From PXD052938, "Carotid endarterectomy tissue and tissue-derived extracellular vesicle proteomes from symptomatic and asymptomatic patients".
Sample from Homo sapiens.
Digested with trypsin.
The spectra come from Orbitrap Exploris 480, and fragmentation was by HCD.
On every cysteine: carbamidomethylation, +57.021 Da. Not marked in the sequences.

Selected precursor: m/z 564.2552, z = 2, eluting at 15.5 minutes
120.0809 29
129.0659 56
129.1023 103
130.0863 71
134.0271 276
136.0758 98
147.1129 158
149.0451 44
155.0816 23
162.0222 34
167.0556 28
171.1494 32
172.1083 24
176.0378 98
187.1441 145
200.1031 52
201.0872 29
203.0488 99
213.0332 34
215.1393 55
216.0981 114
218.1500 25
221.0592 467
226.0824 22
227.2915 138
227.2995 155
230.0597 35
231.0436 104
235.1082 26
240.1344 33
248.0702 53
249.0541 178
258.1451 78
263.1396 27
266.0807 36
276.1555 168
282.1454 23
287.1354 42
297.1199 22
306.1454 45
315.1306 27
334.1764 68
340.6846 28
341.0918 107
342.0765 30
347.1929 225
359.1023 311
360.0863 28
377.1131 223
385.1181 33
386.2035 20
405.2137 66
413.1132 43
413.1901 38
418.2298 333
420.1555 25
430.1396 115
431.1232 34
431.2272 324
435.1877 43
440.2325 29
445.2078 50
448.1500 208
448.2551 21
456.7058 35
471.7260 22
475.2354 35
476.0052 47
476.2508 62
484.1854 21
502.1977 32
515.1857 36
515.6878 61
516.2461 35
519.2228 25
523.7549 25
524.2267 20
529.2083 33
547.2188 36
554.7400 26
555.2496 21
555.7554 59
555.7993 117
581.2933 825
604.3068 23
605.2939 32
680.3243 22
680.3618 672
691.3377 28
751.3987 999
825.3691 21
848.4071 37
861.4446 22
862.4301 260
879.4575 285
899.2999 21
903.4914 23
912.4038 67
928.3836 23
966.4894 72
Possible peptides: not identified